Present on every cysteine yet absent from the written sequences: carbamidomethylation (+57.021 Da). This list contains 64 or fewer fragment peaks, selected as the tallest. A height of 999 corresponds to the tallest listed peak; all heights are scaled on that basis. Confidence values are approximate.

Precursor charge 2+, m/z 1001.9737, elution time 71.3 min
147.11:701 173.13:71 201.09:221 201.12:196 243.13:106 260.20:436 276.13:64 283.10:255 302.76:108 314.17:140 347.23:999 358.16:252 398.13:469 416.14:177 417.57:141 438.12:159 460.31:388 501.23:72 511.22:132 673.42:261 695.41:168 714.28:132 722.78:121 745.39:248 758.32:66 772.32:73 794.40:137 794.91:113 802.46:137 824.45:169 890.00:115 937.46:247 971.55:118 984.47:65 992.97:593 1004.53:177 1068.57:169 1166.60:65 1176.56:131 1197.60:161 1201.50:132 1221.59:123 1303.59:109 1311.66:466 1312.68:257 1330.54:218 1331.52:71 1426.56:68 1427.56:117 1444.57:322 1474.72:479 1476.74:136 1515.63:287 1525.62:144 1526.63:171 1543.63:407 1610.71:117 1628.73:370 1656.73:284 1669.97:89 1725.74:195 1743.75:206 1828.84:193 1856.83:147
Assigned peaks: 147.11 -> y1 +K, 260.20 -> y2 +L, 347.23 -> y3 +S, 460.31 -> y4 +I, 673.42 -> y7 +GGV, 802.46 -> y8 +E, 1311.66 -> y12, 1474.72 -> y13 +Y, 937.46 -> y17++, 416.14 -> b4, 1330.54 -> b11, 1444.57 -> b13 +GG, 1543.63 -> b14 +V, 1656.73 -> b15 +I, 1743.75 -> b16 +S, 1856.83 -> b17 +L, 283.10 -> b3-H2O, 398.13 -> b4-H2O, 511.22 -> b5-H2O, 1426.56 -> b13-H2O, 1525.62 -> b14-H2O, 1725.74 -> b16-H2O, 1515.63 -> a14, 1628.73 -> a15, 1828.84 -> a17, 992.97 -> precursor-H2O++, 173.13 -> int IS-CO, 201.12 -> int IS, 243.13 -> int IE, 1427.56 -> b13-H2O 13C, 1526.63 -> b14-H2O 13C
Candidate sequences:
1) EGNDLYNEMIEGGVISLK + a sodium ion in place of a proton (+21.982 Da) (site open)	high
Observed mass: 2001.933 Da

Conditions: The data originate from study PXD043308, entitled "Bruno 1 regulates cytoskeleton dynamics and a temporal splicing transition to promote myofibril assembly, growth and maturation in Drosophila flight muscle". Species sampled: Drosophila melanogaster. The sample: material: flight muscle. The protein sample was treated with trypsin for digestion. Recorded with HCD fragmentation (instrument: Q Exactive HF).